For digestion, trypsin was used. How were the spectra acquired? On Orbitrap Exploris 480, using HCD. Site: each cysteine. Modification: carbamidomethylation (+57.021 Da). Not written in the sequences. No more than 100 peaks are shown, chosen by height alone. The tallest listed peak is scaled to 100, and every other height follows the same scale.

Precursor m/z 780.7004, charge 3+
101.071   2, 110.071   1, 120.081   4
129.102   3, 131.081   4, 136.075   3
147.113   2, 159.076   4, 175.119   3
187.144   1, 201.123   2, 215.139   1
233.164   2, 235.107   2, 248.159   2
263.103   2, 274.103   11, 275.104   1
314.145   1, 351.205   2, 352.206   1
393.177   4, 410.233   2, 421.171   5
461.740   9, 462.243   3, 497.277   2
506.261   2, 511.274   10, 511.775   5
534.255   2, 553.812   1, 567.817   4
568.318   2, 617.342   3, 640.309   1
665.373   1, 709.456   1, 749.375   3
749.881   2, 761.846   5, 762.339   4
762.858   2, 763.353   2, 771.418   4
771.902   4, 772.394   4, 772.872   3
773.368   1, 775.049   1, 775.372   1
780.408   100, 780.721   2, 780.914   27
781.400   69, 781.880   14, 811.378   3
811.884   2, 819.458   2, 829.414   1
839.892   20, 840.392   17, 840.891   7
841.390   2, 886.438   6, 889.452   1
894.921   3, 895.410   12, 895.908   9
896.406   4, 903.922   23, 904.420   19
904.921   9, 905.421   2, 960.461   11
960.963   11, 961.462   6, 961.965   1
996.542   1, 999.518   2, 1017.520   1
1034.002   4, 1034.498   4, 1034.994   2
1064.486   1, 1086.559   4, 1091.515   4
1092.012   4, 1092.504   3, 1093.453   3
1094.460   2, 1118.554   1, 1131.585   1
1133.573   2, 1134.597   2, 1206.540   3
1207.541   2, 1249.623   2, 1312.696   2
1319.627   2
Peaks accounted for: 175.12 (y1); 819.46 (y6); 410.23 (y6^2); 640.31 (y10^2); 761.85 (y12^2); 811.38 (y13^2); 839.89 (y14^2); 903.92 (y15^2); 960.46 (y16^2); 1034.00 (y17^2); 1091.52 (y18^2); 159.08 (b2); 274.10 (b3); 421.17 (b4); 534.26 (b5); 894.92 (y15-H2O^2); 895.41 (y15-NH3^2); 131.08 (a2); 393.18 (a4); 506.26 (a5); 235.11 (internal DF-CO); 263.10 (internal DF); 101.07 (imm(Q)); 120.08 (imm(F)); 275.10 (b3+i); 811.88 (y13^2+i); 840.39 (y14^2+i); 840.89 (y14^2+2i); 841.39 (y14^2+3i); 895.91 (y15-NH3^2+i); 896.41 (y15-NH3^2+2i); 904.42 (y15^2+i); 904.92 (y15^2+2i); 905.42 (y15^2+3i); 960.96 (y16^2+i); 961.46 (y16^2+2i); 961.97 (y16^2+3i); 1034.50 (y17^2+i); 1034.99 (y17^2+2i); 1092.01 (y18^2+i)
Plausible peptides:
1. SADFIQGVNEEESDNRFINR	0.99
Mods: none | Molecular formula: C98H150N30O37 | Mass error: +0.7 ppm | Matched intensity: 40% | Bonds covered: 10 of 19 | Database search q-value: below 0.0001 | Measured neutral mass: 2339.079 Da